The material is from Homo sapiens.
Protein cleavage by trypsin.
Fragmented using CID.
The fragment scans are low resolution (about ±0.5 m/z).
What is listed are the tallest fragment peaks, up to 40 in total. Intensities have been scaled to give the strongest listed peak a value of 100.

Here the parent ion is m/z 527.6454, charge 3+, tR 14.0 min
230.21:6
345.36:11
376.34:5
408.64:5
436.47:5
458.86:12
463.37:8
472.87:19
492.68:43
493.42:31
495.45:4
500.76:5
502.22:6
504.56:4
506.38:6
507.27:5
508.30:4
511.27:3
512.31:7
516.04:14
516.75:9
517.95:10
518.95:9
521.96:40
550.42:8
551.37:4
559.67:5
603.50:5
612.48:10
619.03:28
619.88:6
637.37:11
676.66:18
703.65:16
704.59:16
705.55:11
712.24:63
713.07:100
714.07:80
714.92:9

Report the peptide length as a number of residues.
Length: 8 residues.

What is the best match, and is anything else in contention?
[TMT6plex]-DK[TMT6plex]NQSSSK[TMT6plex]
ID confidence: almost certain
Other contenders: none

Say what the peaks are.
345.36: b1
376.34: y1
463.37: y2
472.87: b4 2+
516.75: b5 2+
521.96: precursor-H2O 3+
550.42: y3
551.37: y3 iso1
603.50: b7 2+
619.03: y7 2+
637.37: y4

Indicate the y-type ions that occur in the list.
y1, y2, y3, y4 and y7.